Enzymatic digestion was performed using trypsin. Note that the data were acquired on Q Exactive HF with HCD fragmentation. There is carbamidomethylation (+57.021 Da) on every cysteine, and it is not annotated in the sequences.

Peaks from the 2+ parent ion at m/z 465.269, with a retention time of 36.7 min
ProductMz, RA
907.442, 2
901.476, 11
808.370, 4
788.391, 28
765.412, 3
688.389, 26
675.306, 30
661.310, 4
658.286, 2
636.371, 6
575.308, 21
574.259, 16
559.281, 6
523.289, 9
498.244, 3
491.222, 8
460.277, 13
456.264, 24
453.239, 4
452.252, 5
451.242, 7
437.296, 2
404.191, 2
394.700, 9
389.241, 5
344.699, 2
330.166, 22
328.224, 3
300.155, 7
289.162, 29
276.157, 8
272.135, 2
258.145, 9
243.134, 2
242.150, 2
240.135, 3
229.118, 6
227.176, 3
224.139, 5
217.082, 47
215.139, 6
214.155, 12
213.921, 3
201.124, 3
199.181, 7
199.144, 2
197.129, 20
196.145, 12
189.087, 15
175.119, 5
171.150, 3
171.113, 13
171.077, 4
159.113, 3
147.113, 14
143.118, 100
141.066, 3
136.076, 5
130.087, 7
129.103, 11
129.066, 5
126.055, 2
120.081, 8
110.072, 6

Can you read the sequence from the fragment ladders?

Precursor m/z 465.269 at 2+ works out to 928.523 Da neutral mass.

y-ion ladder, read starting at the C-terminus, from H2O plus a proton (19.018):
y1 147.113: +128.095 = K
y2 276.157: +129.044 = E
y3 389.241: +113.084 = L/I
y4 460.277: +71.036 = A
y5 575.308: +115.031 = D
y6 688.389: +113.081 = L/I
Gap between the last y ion and the whole peptide (MH+): 241.14 = a gap (could be L/I + Q, in either order)

Sequence with mass gaps: (241.14 Da)LDALEK. I and L are not distinguished.

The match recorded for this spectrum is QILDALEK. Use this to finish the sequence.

241.14 Da is QI, whose residues add up to 241.143.
The peptide's calculated mass is 928.523 Da.

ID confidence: 99%
Matched peaks:
- y1-H2O+, 129.103
- y1-NH3+, 130.087
- y1+, 147.113
- a2+, 214.155
- b2-H2O+, 224.139
- b2+, 242.150
- y2-H2O+, 258.145
- y2+, 276.157
- int(LDA), 300.155
- y6++, 344.699
- y3+, 389.241
- b4-H2O+, 452.252
- b4-NH3+, 453.239
- precursor-H2O++, 456.264
- y4+, 460.277
- b5-H2O+, 523.289
- y5+, 575.308
- b6-H2O+, 636.371
- y6+, 688.389
- b7-H2O+, 765.412